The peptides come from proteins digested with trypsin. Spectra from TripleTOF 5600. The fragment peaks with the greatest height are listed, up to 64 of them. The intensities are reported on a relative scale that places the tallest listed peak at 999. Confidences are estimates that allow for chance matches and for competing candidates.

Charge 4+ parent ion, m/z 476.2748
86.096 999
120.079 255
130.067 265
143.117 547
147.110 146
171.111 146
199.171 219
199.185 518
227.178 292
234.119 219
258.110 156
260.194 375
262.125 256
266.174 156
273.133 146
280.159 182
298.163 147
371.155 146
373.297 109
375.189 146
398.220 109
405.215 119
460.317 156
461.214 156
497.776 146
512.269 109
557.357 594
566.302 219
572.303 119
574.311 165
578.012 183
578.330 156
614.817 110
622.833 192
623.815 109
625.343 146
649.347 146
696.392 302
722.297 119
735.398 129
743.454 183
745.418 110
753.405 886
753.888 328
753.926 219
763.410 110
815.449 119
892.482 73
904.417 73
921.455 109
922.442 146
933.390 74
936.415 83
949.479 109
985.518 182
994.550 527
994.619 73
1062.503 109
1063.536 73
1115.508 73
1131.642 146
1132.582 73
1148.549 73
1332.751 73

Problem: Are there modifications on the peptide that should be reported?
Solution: Modifications to report: none.

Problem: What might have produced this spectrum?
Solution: GLLINFIHHNWPSLLK [0.99]

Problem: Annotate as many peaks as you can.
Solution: 147.110 (y1), 260.194 (y2), 460.317 (y4), 557.357 (y5), 743.454 (y6), 994.550 (y8), 497.776 (y8 2+), 566.302 (y9 2+), 696.392 (y11 2+), 753.405 (y12 2+), 171.111 (b2), 143.117 (a2), 398.220 (int(FIH)), 86.096 (imm L/I), 120.079 (imm F)

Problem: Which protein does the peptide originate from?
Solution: DNA topoisomerase 2-beta (TOP2B, Q02880), residues 572 to 587.